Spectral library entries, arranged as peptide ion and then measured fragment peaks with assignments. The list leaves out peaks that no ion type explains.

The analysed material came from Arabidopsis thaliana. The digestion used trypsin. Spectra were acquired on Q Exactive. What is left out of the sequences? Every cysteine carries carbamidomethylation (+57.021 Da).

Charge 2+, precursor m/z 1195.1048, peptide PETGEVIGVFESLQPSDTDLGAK
```
1663.824 (100) "y16"
903.445 (77) "y9"
1507.741 (64) "y14"
1776.916 (46) "y17"
613.286 (26) "b6"
514.219 (22) "b5"
1360.663 (18) "y13"
1231.619 (17) "y12"
1014.482 (15) "y10-NH3"
726.364 (14) "b7"
585.290 (11) "a6"
882.464 (9) "b9"
1486.741 (9) "b14"
1606.826 (8) "y15"
1031.487 (6) "y10"
604.335 (6) "y6"
388.261 (5) "y4"
885.425 (5) "y9-H2O"
595.282 (5) "b6-H2O"
783.390 (5) "b8"
854.464 (4) "a9"
496.208 (4) "b5-H2O"
765.382 (3) "b8-H2O"
```
Probability correct: 90%